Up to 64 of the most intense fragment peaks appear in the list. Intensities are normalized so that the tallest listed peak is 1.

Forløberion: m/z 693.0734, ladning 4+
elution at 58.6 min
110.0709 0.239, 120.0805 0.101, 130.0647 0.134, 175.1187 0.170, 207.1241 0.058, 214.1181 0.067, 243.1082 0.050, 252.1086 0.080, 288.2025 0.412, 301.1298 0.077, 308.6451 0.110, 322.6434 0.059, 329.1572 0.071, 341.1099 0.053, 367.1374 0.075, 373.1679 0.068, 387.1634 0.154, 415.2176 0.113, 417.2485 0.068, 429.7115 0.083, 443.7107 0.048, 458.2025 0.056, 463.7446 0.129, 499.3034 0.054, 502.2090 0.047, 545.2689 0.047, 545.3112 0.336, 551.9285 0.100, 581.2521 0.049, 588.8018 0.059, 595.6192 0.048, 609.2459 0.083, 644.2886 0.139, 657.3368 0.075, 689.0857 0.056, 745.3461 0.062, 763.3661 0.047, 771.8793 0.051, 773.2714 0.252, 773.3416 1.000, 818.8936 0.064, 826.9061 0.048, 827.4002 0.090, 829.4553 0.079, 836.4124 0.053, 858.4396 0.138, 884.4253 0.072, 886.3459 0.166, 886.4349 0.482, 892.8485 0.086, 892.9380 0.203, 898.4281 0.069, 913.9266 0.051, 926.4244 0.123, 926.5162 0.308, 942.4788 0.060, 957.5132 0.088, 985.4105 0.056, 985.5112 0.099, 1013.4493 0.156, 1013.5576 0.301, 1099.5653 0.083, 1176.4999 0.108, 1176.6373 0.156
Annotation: {"175.1187": "y1", "288.2025": "y2", "417.2485": "y3", "545.3112": "y4", "415.2176": "y6(2+)", "463.7446": "y7(2+)", "588.8018": "y9(2+)", "595.6192": "y14(3+)", "329.1572": "b3", "458.2025": "b4", "644.2886": "b5", "322.6434": "b5(2+)", "387.1634": "b6(2+)", "443.7107": "b7(2+)", "367.1374": "int(DNH)", "502.2090": "int(NHYS)", "110.0709": "H immonium", "120.0805": "F immonium"}
Proposed sequence: DGREWEIVNQDNHYSPHFQEIR
Conf.: 99%
Modified residues: none | Elemental formula: C121H173N37O39 | Share of listed intensity explained: 29% | Cleavages seen: 13 of 21 | Source protein: Dopamine beta-hydroxylase (DBH, P09172) | Protein's organism: Homo sapiens | Precursor neutral mass: 2768.264 Da | Order taken from the database: D1-R3, N9-H13, Y14-S15, H17-F18

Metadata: organism=Homo sapiens. Digestion protease: trypsin. The method of fragmentation was HCD.